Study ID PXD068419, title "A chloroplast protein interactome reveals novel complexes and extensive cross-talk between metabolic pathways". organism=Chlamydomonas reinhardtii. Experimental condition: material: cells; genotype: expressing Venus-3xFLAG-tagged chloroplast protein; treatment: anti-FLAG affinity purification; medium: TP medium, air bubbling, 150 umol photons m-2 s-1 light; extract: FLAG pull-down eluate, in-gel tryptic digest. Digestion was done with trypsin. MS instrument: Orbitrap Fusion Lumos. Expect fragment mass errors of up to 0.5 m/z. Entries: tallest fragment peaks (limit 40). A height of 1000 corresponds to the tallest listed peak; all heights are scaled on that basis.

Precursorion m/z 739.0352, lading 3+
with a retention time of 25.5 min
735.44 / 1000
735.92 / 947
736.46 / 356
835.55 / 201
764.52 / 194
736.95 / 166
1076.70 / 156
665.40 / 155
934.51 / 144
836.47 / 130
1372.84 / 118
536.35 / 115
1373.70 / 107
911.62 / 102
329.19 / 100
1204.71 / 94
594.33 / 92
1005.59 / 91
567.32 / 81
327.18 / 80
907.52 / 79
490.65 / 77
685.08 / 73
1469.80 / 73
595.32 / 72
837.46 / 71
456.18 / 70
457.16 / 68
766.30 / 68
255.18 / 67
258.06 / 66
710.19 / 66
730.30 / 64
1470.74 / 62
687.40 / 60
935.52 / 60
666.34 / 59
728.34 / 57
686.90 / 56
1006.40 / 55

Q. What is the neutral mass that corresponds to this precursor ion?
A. 2214.084 Da; that is (m/z − 1.00728) times 3.

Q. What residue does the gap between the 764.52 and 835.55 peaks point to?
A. With a residue mass of 71.04, alanine (A) matches the gap of 71.03.

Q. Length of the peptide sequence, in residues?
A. Residues: 24.

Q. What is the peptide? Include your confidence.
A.
- GSQEGGTEPPAGAAAVAVAHQPGR	0.99

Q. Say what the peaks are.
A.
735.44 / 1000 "y16 2+"
735.92 / 947 "unassigned"
736.46 / 356 "unassigned"
835.55 / 201 "y8"
764.52 / 194 "y7"
736.95 / 166 "unassigned"
1076.70 / 156 "y11"
665.40 / 155 "y6"
934.51 / 144 "y9"
836.47 / 130 "y8 M+1"
1372.84 / 118 "y15"
536.35 / 115 "unassigned"
1373.70 / 107 "y15 M+1"
911.62 / 102 "unassigned"
329.19 / 100 "y3"
1204.71 / 94 "y13"
594.33 / 92 "y5"
1005.59 / 91 "y10"
567.32 / 81 "y18 3+"
327.18 / 80 "unassigned"
907.52 / 79 "y20 2+"
490.65 / 77 "y16 3+"
685.08 / 73 "unassigned"
1469.80 / 73 "y16"
595.32 / 72 "unassigned"
837.46 / 71 "unassigned"
456.18 / 70 "unassigned"
457.16 / 68 "unassigned"
766.30 / 68 "unassigned"
255.18 / 67 "b3-H2O"
258.06 / 66 "unassigned"
710.19 / 66 "unassigned"
730.30 / 64 "unassigned"
1470.74 / 62 "y16 M+1"
687.40 / 60 "unassigned"
935.52 / 60 "y9 M+1"
666.34 / 59 "y6 M+1"
728.34 / 57 "b8-H2O"
686.90 / 56 "y15 2+"
1006.40 / 55 "y10 M+1"